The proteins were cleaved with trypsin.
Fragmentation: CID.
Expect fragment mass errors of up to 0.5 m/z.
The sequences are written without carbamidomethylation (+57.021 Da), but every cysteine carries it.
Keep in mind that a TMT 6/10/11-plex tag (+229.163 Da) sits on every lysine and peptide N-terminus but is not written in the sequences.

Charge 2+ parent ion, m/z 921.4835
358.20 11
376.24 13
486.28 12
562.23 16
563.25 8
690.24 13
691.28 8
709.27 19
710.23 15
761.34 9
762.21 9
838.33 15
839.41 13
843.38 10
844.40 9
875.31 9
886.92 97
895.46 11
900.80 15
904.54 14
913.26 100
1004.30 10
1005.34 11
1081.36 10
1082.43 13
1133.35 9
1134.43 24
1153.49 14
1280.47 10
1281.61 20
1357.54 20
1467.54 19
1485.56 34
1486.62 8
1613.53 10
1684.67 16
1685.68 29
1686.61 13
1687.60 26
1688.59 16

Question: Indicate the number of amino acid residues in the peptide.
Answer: Peptide length = 12 residues.

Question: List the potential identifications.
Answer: QGAGFANEEFWK, 0.99

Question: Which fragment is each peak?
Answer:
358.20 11 b1 or y1-18
376.24 13 y1
486.28 12 b3
562.23 16 y2
563.25 8 unknown
690.24 13 b5
691.28 8 unknown
709.27 19 y3
710.23 15 unknown
761.34 9 b6
762.21 9 unknown
838.33 15 y4
839.41 13 unknown
843.38 10 unknown
844.40 9 unknown
875.31 9 b7
886.92 97 unknown
895.46 11 unknown
900.80 15 unknown
904.54 14 unknown
913.26 100 prec-17^2
1004.30 10 b8
1005.34 11 unknown
1081.36 10 y6
1082.43 13 unknown
1133.35 9 b9
1134.43 24 y7-18
1153.49 14 unknown
1280.47 10 b10
1281.61 20 y8-18
1357.54 20 unknown
1467.54 19 y11-17
1485.56 34 unknown
1486.62 8 unknown
1613.53 10 unknown
1684.67 16 unknown
1685.68 29 unknown
1686.61 13 unknown
1687.60 26 unknown
1688.59 16 unknown

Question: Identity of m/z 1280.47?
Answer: Ion b10 is the peak at m/z 1280.47: the first 10 residues (QGAGFANEEF), charge 1+.

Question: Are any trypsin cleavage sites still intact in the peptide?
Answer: Missed cleavages: none.